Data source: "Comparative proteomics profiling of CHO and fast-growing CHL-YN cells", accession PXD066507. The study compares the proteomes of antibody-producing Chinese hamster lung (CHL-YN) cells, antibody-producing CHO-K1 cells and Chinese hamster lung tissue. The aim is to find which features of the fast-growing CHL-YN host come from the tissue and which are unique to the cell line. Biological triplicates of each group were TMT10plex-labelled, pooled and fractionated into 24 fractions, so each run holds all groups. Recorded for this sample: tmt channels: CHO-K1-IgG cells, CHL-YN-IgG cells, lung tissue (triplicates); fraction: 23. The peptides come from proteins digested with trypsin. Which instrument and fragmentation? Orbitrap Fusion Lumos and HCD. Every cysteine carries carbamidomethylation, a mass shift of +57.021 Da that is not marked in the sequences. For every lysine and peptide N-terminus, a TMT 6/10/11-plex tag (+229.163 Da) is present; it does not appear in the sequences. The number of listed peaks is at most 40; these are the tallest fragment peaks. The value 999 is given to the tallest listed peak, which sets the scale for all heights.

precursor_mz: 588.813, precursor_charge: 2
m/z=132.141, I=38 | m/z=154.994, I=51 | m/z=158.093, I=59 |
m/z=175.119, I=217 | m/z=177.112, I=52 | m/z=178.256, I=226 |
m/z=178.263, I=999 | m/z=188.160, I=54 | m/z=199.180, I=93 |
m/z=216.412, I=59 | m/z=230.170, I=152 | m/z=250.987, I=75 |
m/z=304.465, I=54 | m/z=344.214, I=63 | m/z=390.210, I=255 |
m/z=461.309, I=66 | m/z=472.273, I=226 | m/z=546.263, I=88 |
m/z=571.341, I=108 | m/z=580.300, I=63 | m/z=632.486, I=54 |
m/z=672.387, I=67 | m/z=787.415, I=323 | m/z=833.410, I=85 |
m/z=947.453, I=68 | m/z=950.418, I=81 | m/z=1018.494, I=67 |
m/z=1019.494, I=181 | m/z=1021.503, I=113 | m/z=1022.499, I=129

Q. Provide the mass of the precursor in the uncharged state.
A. (m/z − 1.00728) × 2 = 1175.611 Da.

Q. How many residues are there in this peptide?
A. Its length is 8 residues.

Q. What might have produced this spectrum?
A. NQVTDTNR (near certain, 99%)

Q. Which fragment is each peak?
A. 175.119 y1+ | 390.210 y3+ | 833.410 y7+ | 344.214 b1+ | 472.273 b2+ | 571.341 b3+ | 672.387 b4+ | 787.415 b5+ | 158.093 y1-NH3+ | 580.300 prec-NH3++ | 230.170 cleaved tag